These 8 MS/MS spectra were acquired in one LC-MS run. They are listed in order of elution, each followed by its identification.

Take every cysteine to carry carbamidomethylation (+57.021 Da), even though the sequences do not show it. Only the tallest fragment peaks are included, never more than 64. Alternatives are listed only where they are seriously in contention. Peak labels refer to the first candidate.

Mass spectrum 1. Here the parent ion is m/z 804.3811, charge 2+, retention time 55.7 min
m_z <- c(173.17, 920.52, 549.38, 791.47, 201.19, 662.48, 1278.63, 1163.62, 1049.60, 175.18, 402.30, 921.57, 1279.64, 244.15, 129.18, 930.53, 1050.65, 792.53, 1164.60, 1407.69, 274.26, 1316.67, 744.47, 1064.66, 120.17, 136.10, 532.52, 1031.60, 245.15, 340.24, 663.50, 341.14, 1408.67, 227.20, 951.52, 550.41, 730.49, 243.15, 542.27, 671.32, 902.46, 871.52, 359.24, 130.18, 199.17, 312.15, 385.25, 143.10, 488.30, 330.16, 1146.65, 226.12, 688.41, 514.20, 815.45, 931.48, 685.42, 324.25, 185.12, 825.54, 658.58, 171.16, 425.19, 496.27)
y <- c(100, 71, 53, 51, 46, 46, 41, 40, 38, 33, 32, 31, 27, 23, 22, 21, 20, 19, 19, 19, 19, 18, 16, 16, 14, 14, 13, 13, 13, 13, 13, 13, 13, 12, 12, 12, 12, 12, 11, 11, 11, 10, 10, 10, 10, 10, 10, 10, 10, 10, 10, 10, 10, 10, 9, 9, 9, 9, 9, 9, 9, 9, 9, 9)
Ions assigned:
| m/z | ion |
|---|---|
| 175.18 | y1 +R |
| 274.26 | y2 +V |
| 402.30 | y3 +Q |
| 549.38 | y4 +F |
| 662.48 | y5 +L |
| 791.47 | y6 +E |
| 920.52 | y7 +E |
| 1049.60 | y8 +E |
| 1163.62 | y9 +N |
| 1278.63 | y10 +D |
| 1407.69 | y11 +E |
| 201.19 | b2 +SL |
| 330.16 | b3 +E |
| 688.41 | b6 +DNE |
| 385.25 | y3-NH3 |
| 1031.60 | y8-H2O |
| 312.15 | b3-H2O |
| 542.27 | b5-NH3 |
| 671.32 | b6-NH3 |
| 1316.67 | b11-H2O |
| 173.17 | a2 |
| 120.17 | immonium F |
| 550.41 | y4 iso1 |
| 663.50 | y5 iso1 |
| 792.53 | y6 iso1 |
| 921.57 | y7 iso1 |
| 1050.65 | y8 iso1 |
| 1164.60 | y9 iso1 |
| 1279.64 | y10 iso1 |
| 1408.67 | y11 iso1 |
Candidate sequences: {"SLEDNEEELFQVR": 0.99}
Mods: none
Elemental formula: C68H106N18O27
Calculated mass: 1606.7475 Da
Matched intensity: 68%
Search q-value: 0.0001

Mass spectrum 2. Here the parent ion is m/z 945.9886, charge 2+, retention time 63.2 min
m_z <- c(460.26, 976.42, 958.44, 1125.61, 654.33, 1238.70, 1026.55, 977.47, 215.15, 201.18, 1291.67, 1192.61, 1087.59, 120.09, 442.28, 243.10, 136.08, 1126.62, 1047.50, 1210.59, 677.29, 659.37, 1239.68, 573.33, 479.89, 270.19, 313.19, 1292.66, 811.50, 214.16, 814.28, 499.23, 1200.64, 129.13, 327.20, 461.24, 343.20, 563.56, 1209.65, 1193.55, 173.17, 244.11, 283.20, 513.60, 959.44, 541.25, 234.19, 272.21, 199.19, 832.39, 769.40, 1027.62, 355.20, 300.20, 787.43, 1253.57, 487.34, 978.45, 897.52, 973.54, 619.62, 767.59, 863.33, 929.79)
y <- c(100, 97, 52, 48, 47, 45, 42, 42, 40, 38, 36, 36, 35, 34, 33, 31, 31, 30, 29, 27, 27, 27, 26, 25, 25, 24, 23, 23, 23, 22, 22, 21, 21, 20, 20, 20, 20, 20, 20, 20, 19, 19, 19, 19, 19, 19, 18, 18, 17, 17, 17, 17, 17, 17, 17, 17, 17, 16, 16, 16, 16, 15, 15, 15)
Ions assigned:
| m/z | ion |
|---|---|
| 234.19 | y2 +SK |
| 460.26 | y4 +PE |
| 573.33 | y5 +L |
| 1192.61 | y10 |
| 1291.67 | y11 +V |
| 201.18 | b2 +IS |
| 129.13 | y1-H2O |
| 442.28 | y4-H2O |
| 270.19 | b3-H2O |
| 173.17 | a2 |
| 120.09 | immonium F |
| 461.24 | y4 iso1 |
| 1193.55 | y10 iso1 |
| 1292.66 | y11 iso1 |
Candidate sequences: {"ISSVNVVFDVEELPESK": 0.90}
Mods: none
Elemental formula: C84H135N19O30
Calculated mass: 1889.9622 Da
Matched intensity: 26%
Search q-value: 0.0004

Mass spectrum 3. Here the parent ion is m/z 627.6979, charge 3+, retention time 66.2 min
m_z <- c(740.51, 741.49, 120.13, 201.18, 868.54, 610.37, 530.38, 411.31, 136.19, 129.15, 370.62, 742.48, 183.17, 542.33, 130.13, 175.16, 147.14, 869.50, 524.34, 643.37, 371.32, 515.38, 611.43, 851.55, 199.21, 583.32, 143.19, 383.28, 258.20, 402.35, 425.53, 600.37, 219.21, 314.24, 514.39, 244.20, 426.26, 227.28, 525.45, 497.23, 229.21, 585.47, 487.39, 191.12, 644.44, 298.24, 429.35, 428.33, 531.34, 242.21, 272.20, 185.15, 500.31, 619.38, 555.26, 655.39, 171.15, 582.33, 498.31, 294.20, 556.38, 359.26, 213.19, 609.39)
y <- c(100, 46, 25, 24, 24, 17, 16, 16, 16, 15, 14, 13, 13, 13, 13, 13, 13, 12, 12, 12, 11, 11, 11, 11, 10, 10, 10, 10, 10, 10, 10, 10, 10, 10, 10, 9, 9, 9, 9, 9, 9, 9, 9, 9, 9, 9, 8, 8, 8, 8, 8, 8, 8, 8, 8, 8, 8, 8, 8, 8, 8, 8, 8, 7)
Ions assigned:
| m/z | ion |
|---|---|
| 175.16 | y1 +R |
| 402.35 | y3 +NL |
| 530.38 | y4 +Q |
| 643.37 | y5 +L |
| 740.51 | y6 +P |
| 868.54 | y7 +Q |
| 229.21 | b2 +EV |
| 429.35 | b4 +SL |
| 542.33 | b5 +I |
| 655.39 | b6 +I |
| 851.55 | y7-NH3 |
| 524.34 | b5-H2O |
| 201.18 | a2 |
| 514.39 | a5 |
| 741.49 | y6 iso1 |
| 869.50 | y7 iso1 |
Candidate sequences: {"EVSLIITSGIQPLQNLR": 0.99}
Mods: none
Elemental formula: C83H145N23O26
Calculated mass: 1880.0731 Da
Matched intensity: 40%
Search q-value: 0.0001

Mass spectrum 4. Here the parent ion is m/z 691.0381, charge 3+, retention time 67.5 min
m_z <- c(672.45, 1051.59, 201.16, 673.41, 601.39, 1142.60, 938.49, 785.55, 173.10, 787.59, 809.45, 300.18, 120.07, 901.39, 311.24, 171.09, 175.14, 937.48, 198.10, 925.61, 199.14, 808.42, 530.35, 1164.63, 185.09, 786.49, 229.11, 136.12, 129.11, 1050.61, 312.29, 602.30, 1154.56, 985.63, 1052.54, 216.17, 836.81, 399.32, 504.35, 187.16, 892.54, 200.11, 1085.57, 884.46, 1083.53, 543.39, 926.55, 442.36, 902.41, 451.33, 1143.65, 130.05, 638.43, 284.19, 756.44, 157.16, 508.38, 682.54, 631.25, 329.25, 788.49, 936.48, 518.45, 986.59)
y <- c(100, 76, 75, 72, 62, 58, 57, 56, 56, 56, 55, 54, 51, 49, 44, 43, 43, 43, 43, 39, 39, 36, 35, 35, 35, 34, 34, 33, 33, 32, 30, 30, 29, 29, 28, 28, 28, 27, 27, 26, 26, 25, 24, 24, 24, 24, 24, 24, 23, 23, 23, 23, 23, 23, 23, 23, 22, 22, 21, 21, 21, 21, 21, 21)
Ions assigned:
| m/z | ion |
|---|---|
| 284.19 | y2 +HK |
| 171.09 | y3(2+) +G |
| 756.44 | y7 |
| 1085.57 | y10 +SEL |
| 543.39 | y10(2+) |
| 1142.60 | y11 +G |
| 787.59 | y16(2+) |
| 836.81 | y17(2+) +V |
| 936.48 | y19(2+) +VV |
| 201.16 | b2 +SI |
| 300.18 | b3 +V |
| 399.32 | b4 +V |
| 809.45 | b17(2+) |
| 129.11 | y1-H2O |
| 508.38 | y5-NH3 |
| 173.10 | a2 |
| 120.07 | immonium F |
| 1143.65 | y11 iso1 |
Candidate sequences: {"SIVVVGGGFLGSELACALGHK": 0.90}
Mods: only the fixed ones
Elemental formula: C92H151N25O27S
Calculated mass: 2070.0932 Da
Matched intensity: 30%
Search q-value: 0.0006

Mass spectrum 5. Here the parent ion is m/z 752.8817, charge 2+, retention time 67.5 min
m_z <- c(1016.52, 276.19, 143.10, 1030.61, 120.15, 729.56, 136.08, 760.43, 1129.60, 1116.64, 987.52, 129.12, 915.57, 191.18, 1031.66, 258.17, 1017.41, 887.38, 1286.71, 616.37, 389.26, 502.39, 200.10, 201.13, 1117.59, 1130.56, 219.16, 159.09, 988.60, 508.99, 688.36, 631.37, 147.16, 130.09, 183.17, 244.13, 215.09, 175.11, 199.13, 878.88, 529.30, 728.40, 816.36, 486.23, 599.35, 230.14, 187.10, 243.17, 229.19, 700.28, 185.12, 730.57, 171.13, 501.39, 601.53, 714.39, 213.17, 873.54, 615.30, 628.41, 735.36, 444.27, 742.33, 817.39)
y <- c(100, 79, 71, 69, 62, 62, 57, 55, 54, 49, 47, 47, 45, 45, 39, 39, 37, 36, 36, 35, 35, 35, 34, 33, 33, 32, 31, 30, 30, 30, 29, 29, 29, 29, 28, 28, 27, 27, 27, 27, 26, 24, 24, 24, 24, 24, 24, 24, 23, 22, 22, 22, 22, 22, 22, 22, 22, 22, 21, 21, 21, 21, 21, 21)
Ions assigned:
| m/z | ion |
|---|---|
| 147.16 | y1 +K |
| 502.39 | y4 +LIE |
| 631.37 | y5 +E |
| 760.43 | y6 +E |
| 873.54 | y7 +I |
| 987.52 | y8 +N |
| 1116.64 | y9 +E |
| 1286.71 | y11 +GL |
| 219.16 | b2 +SM |
| 129.12 | y1-H2O |
| 258.17 | b3-H2O |
| 615.30 | b6-NH3 |
| 728.40 | b7-NH3 |
| 191.18 | a2 |
| 276.19 | y2 or b3 |
| 389.26 | y3 or b4 |
| 988.60 | y8 iso1 |
| 1117.59 | y9 iso1 |
Candidate sequences: {"SMGLENIEELIEK": 0.99}
Mods: none
Elemental formula: C64H109N15O24S
Calculated mass: 1503.7491 Da
Matched intensity: 31%
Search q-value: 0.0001

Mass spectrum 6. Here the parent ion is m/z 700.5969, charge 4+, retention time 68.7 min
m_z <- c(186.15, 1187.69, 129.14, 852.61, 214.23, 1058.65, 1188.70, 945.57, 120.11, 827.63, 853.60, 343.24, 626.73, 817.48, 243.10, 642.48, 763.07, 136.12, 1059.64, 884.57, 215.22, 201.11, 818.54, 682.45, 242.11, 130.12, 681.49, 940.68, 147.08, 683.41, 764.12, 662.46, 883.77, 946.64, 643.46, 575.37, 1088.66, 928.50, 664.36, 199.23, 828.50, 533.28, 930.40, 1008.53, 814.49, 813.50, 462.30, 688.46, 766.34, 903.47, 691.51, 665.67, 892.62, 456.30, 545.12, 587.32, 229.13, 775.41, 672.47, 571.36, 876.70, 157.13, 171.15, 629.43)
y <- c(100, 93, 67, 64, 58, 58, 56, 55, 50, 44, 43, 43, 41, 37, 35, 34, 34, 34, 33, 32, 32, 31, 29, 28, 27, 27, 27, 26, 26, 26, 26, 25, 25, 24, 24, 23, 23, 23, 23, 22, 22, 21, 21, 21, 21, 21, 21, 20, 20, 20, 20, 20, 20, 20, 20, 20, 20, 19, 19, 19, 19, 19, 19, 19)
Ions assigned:
| m/z | ion |
|---|---|
| 147.08 | y1 +K |
| 587.32 | y9(2+) |
| 681.49 | y11(2+) +ST |
| 763.07 | y12(2+) +Y |
| 827.63 | y13(2+) +E |
| 883.77 | y14(2+) +L |
| 940.68 | y15(2+) +L |
| 157.13 | b2 +GV |
| 664.36 | b7 |
| 242.11 | y2-H2O |
| 775.41 | b8-NH3 |
| 903.47 | b9-NH3 |
| 629.43 | b12-H2O(2+) |
| 129.14 | a2 or y1-H2O |
| 120.11 | immonium F |
| 136.12 | immonium Y |
Candidate sequences: {"GVDSGFTQQLLEYSTALEHHYYIK": 0.99}
Mods: none
Elemental formula: C128H187N31O40
Calculated mass: 2798.3552 Da
Matched intensity: 24%
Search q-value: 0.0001

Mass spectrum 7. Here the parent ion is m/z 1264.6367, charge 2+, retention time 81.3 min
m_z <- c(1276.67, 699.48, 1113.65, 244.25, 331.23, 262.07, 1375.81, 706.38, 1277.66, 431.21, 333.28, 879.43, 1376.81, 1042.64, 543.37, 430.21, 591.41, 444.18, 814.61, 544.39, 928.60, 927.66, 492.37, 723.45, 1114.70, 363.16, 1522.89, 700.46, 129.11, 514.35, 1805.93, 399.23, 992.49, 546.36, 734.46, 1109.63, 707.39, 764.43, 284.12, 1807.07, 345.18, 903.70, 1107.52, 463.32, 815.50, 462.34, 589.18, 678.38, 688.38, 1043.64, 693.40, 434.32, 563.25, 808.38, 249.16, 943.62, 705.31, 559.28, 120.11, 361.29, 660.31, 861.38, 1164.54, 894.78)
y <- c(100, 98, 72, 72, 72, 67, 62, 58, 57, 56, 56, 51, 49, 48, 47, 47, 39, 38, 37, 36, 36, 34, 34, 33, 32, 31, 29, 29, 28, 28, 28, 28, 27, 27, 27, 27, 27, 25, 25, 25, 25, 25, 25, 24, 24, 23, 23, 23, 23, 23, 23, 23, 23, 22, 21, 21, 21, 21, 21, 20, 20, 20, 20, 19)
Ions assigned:
| m/z | ion |
|---|---|
| 244.25 | y2 +PK |
| 331.23 | y3 +S |
| 430.21 | y4 +V |
| 543.37 | y5 +I |
| 699.48 | y7 +GV |
| 814.61 | y8 +D |
| 927.66 | y9 +I |
| 1042.64 | y10 +D |
| 1113.65 | y11 +A |
| 1276.67 | y12 +Y |
| 1375.81 | y13 +V |
| 688.38 | y13(2+) |
| 1522.89 | y14 +F |
| 1805.93 | y17 +PGE |
| 903.70 | y17(2+) |
| 262.07 | b3 +FGG |
| 361.29 | b4 +V |
| 462.34 | b5 +T |
| 723.45 | b7 +FN |
| 129.11 | y1-H2O |
| 444.18 | b5-H2O |
| 591.41 | b6-H2O |
| 705.31 | b7-H2O |
| 706.38 | b7-NH3 |
| 434.32 | a5 |
| 700.46 | y7 iso1 |
| 707.39 | b7-NH3 iso1 |
| 815.50 | y8 iso1 |
| 1043.64 | y10 iso1 |
| 1114.70 | y11 iso1 |
| 1277.66 | y12 iso1 |
| 1376.81 | y13 iso1 |
| 1807.07 | y17 iso1 |
Candidate sequences: {"FGGVTFNPGEFVYADIDGVIVSPK": 0.99}
Mods: none
Elemental formula: C119H174N26O35
Calculated mass: 2527.2635 Da
Matched intensity: 62%
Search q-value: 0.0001

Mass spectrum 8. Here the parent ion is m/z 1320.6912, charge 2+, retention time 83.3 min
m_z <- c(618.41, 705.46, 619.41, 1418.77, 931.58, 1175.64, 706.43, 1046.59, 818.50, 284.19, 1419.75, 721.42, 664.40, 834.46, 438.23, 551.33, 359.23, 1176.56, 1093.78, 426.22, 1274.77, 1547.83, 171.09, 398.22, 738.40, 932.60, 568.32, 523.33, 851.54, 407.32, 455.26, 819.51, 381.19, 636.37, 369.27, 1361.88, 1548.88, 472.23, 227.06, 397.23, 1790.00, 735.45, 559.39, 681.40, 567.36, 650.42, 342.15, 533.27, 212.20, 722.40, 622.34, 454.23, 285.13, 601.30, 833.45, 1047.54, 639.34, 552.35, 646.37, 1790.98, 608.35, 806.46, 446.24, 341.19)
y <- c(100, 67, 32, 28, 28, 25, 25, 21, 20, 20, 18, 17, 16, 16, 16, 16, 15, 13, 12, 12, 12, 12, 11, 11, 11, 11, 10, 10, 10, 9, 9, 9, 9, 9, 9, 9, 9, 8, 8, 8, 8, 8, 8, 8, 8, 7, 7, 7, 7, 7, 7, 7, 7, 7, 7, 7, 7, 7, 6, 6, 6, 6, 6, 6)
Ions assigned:
| m/z | ion |
|---|---|
| 407.32 | y3 +FLK |
| 618.41 | y5 +PN |
| 705.46 | y6 +S |
| 818.50 | y7 +L |
| 931.58 | y8 +L |
| 1046.59 | y9 +D |
| 1175.64 | y10 +E |
| 1274.77 | y11 +V |
| 1361.88 | y12 +S |
| 1418.77 | y13 +G |
| 1547.83 | y14 +E |
| 1790.00 | y16 +LE |
| 171.09 | b2 +VA |
| 284.19 | b3 +L |
| 398.22 | b4 +N |
| 455.26 | b5 +G |
| 552.35 | b6 +P |
| 681.40 | b7 +E |
| 738.40 | b8 +G |
| 851.54 | b9 +I |
| 601.30 | y5-NH3 |
| 381.19 | b4-NH3 |
| 438.23 | b5-NH3 |
| 664.40 | b7-NH3 |
| 721.42 | b8-NH3 |
| 833.45 | b9-H2O |
| 834.46 | b9-NH3 |
| 1093.78 | y20(2+) or b11 |
| 619.41 | y5 iso1 |
| 706.43 | y6 iso1 |
| 722.40 | b8-NH3 iso1 |
| 819.51 | y7 iso1 |
| 932.60 | y8 iso1 |
| 1047.54 | y9 iso1 |
| 1176.56 | y10 iso1 |
| 1419.75 | y13 iso1 |
| 1548.88 | y14 iso1 |
| 1790.98 | y16 iso1 |
Candidate sequences: {"VALNGPEGILEEGSVEDLLSPNFLK": 0.99}
Mods: none
Elemental formula: C118H190N28O40
Calculated mass: 2639.3694 Da
Matched intensity: 75%
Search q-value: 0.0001

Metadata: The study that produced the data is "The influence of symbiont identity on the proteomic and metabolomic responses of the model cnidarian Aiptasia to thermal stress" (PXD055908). Sampled organism(s): Exaiptasia diaphana. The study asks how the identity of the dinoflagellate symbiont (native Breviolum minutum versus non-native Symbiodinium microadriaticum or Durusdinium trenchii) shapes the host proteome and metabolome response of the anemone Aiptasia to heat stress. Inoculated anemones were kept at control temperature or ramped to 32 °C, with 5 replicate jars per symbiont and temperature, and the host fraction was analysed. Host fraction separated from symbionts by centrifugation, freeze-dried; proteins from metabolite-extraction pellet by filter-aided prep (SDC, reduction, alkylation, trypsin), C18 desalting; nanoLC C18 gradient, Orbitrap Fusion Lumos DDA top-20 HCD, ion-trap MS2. Proteolytic enzyme: trypsin. Instrument used: Orbitrap Fusion Lumos. Fragmentation used: HCD. Expect fragment mass errors of up to 0.5 m/z.